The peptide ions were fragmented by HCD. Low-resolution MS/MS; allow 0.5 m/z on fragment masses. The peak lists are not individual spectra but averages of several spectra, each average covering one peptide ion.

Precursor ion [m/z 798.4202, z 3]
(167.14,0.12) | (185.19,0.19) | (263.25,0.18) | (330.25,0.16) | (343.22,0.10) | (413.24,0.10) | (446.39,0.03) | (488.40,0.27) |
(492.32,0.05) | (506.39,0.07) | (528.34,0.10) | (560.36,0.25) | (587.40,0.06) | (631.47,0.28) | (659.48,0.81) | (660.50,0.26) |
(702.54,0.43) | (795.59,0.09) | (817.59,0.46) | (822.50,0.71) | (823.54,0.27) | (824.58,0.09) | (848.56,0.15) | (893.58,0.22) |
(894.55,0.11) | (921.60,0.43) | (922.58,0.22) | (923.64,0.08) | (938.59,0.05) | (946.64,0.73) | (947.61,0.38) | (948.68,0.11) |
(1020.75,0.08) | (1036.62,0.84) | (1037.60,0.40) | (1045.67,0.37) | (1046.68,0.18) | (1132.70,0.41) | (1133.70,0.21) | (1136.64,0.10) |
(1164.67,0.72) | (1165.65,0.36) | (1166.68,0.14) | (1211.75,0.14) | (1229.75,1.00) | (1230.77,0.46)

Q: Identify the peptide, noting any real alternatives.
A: RFQQVYVDQPSVEDTISILR
Conf.: almost certain, 99%

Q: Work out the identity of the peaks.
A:
b5++	330.25
y4	488.40
b4	560.36
b10++ or a5	631.47
b5	659.48
b5 iso1	660.50
y6	702.54
y7	817.59
b6	822.50
b6 iso1	823.54
a7	893.58
b7	921.60
b7 iso1	922.58
y8	946.64
y8 iso1	947.61
b8	1036.62
b8 iso1	1037.60
y9	1045.67
y9 iso1	1046.68
y10	1132.70
y10 iso1	1133.70
a9	1136.64
b9	1164.67
b9 iso1	1165.65
y11-H2O	1211.75
y11	1229.75
y11 iso1	1230.77

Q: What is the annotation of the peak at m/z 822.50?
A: At m/z 822.50 the ion is b6, which denotes the first 6 residues (RFQQVY), charge 1+.

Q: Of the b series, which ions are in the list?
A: b4, b5, b6, b7, b8 and b9.

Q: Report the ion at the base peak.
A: The peak at m/z 1229.75 is assigned to y11, which represents the last 11 residues (PSVEDTISILR), charge 1+.

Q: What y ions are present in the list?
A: y4, y6, y7, y8, y9, y10 and y11.